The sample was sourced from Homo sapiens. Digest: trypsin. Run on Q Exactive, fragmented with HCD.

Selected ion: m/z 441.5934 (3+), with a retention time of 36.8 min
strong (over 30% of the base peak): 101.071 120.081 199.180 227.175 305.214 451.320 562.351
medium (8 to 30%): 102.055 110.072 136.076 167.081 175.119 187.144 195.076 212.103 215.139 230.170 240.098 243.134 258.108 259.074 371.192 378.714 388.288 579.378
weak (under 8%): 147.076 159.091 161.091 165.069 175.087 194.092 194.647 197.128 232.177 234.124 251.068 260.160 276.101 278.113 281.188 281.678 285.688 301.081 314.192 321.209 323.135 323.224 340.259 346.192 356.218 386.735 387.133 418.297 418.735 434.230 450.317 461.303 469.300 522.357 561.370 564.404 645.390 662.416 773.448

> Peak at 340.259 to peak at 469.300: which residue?
Peak-to-peak difference 129.041; matches glutamate (E), residue mass 129.043.

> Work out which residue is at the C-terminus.
That is lysine (K).

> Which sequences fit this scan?
- LILEQM(ox)QK(tmtpro)	99%

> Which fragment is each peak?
[(199.180, "a(2)"), (451.320, "y(1)"), (305.214, "cleaved tag"), (562.351, "y(2)-17"), (227.175, "b(2)"), (101.071, "immonium Q"), (579.378, "y(2)"), (371.192, "internal LEQ"), (102.055, "immonium E"), (662.416, "y(3)-64"), (340.259, "b(3)"), (561.370, "y(2)-18"), (281.678, "y(2)-17(2+)"), (469.300, "b(4)"), (356.218, "internal ILE")]

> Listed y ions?
y1 and y2.

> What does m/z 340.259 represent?
m/z 340.259 is due to b(3), that is, the first 3 residues (LIL), charge 1+.

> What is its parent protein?
Stress-induced-phosphoprotein 1 (STIP1, P31948), residues 506 to 513.

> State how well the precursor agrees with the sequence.
The mass error is -1.2 ppm, as the calculated m/z is 441.5939.